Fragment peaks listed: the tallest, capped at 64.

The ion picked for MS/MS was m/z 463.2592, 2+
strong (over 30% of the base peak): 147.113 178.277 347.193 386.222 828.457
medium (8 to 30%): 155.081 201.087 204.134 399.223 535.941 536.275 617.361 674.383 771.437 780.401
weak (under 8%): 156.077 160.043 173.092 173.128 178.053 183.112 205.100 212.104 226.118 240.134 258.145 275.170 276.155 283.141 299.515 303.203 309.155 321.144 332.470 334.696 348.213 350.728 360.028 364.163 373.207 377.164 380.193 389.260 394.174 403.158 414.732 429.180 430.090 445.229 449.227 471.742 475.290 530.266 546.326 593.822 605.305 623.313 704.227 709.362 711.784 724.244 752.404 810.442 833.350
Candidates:
1. PGPGAAATVGK [almost certain, 99%]
Elemental formula: C40H68N12O13
Calculated monoisotopic mass: 924.5029 Da
Matched intensity: 45%
Bond coverage: 9 of 10
Protein: Uncharacterized protein KIAA1671 (KIAA1671, Q9BY89)
Location: 256-266
Organism: Homo sapiens
Measured neutral mass: 924.504 Da
Peak annotations: 147.113 y1 +K, 204.134 y2 +G, 303.203 y3 +V, 475.290 y5 +AT, 546.326 y6 +A, 617.361 y7 +A, 674.383 y8 +G, 771.437 y9 +P, 386.222 y9^2, 828.457 y10 +G, 414.732 y10^2, 155.081 b2 +PG, 309.155 b4 +PG, 380.193 b5 +A, 623.313 b8 +AAT, 810.442 y10-H2O, 605.305 b8-H2O, 173.092 int. AT, 212.104 int. GPG, 226.118 int. PGA, 240.134 int. TVG-H2O, 258.145 int. TVG, 283.141 int. GPGA

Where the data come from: The study's record names Homo sapiens and Mus musculus. Sample conditions: genotype: JMJD5 wild type. Cleavage enzyme: trypsin. MS/MS on Orbitrap Fusion Lumos, fragmentation by HCD.